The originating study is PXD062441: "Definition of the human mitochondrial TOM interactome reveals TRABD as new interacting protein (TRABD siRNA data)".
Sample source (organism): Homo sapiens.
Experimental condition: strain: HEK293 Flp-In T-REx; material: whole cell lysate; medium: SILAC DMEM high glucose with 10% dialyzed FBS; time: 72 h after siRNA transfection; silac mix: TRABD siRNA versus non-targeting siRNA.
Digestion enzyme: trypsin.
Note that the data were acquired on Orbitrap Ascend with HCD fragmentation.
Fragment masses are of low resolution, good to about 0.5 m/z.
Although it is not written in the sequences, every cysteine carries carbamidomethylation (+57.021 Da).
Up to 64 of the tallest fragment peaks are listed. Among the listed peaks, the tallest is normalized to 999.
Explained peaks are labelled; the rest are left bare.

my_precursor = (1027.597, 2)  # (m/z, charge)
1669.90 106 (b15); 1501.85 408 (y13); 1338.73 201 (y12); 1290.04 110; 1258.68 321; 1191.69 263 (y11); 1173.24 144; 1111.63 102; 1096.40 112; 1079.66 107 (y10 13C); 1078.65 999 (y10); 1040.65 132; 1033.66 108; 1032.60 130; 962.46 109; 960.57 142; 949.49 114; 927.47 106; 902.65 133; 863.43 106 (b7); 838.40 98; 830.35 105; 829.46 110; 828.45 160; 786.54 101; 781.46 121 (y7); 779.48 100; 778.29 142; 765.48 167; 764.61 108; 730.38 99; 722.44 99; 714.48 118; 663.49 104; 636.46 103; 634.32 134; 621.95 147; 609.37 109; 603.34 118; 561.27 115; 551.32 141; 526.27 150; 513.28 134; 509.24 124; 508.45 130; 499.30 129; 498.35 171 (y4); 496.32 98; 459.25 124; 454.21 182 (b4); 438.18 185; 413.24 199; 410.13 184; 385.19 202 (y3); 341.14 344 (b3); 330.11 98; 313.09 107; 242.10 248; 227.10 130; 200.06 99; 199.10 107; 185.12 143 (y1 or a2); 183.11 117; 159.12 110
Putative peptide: LVQLVYFLPSLPADLLSR(+10.01)
Conf.: near certain
Alternatives: none
Mods: a heavy SILAC label on R18; Calculated mass: 2053.1851 Da; Share of listed intensity explained: 34%; Bond coverage: 9 of 17; Protein: Testis-expressed protein 10 (TEX10, Q9NXF1); Order not fixed by the main ion series: L1-Q3, P9-L11, P12-D14, L16-R18